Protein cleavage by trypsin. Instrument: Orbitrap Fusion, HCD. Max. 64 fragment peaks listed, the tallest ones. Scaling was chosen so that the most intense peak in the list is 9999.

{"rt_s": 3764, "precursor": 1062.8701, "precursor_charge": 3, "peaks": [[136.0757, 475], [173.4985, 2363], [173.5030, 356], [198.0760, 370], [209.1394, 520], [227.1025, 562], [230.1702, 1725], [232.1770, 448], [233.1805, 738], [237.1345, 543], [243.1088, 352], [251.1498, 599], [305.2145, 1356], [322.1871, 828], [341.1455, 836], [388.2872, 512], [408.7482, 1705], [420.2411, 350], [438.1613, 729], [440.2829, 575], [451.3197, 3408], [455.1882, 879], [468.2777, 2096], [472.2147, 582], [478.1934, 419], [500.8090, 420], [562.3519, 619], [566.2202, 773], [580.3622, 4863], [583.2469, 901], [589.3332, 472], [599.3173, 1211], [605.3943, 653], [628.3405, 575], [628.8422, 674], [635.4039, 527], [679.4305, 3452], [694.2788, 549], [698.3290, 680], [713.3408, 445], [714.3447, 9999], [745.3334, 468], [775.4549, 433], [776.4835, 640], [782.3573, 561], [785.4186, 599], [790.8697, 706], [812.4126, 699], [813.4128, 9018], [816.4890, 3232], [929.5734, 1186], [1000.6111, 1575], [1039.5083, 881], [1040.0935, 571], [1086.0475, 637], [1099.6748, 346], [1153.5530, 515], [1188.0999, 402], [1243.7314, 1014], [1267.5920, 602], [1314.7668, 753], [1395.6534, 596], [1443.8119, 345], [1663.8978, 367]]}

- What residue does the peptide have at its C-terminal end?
  That is lysine (K).

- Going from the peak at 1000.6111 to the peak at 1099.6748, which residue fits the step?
  The residue mass of valine (V) is 99.0684, which matches the gap of 99.0637.

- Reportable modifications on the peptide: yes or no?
  Yes, report a TMTpro tag on the N-terminus and a TMTpro tag on K23.

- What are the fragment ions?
  451.32 y1 +K(+304.21), 580.36 y2 +E, 679.43 y3 +V, 816.49 y4 +H, 408.75 y4²⁺, 929.57 y5 +L, 1000.61 y6 +A, 500.81 y6²⁺, 1099.67 y7 +V, 1243.73 y9 +GS, 1314.77 y10 +A, 1443.81 y11 +E, 1663.90 y13 +GY, 468.28 b1 +(+304.21)-Y, 599.32 b2 +M, 714.34 b3 +D, 813.41 b4 +V, 1039.51 b6 +PE, 1153.55 b7 +N, 1267.59 b8 +N, 1395.65 b9 +Q, 562.35 y2-H2O, 440.28 a1, 785.42 a4, 209.14 int HV-CO, 227.10 int PE, 237.13 int HV, 243.11 int NQ, 251.15 int LH, 322.19 int ALH, 341.15 int PEN, 455.19 int PENN, 478.19 int QGYE, 583.25 int PENNQ, 136.08 immonium Y, 305.21 cleaved tag

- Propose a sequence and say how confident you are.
  (+304.21)-YMDVPENNQQGYEAGSVALHVEK(+304.21) (prob. 0.99)

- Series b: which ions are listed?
  b1, b2, b3, b4, b6, b7, b8 and b9.

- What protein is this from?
  dipeptidyl-peptidase IV (Dpp9, A0A8I6GBE0), residues 868 to 890 (shared; other genes: 1).

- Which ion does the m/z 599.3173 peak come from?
  The ion at m/z 599.3173 is b2, corresponding to the first 2 residues (YM), charge 1+.

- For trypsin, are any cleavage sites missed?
  Missed sites: 0.